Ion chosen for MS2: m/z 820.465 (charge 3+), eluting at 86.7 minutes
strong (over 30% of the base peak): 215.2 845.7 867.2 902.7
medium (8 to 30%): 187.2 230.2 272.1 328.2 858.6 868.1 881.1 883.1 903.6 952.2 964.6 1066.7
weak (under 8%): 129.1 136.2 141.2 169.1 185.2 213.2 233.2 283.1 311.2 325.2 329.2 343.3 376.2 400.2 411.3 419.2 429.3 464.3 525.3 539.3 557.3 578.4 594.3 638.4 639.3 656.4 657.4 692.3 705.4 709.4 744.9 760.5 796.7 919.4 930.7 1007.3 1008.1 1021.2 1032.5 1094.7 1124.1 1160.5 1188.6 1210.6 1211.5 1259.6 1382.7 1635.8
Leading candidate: TLLTQVAPPGVTAHVVDVAK[Carbamyl]MIR - fair, 80% or none of these - speculative, 20%
Peak annotations: 187.2 (a2); 215.2 (b2); 328.2 (b3); 411.3 (b4-H2O); 419.2 (y3); 429.3 (b4); 557.3 (b5); 638.4 (b6-H2O); 656.4 (b6); 709.4 (b7-H2O); 760.5 (y6); 867.2 (y16 2+); 902.7 (y17 2+); 952.2 (y18 2+); 1021.2 (b20 2+); 1066.7 (y20 2+); 1210.6 (y10); 1211.5 (y10 13C); 1382.7 (y12); 1635.8 (y15)

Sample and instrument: The sample was digested using trypsin. These are HCD spectra acquired on Orbitrap Fusion. Fragments were measured at unit resolution, so match them within 0.5 m/z.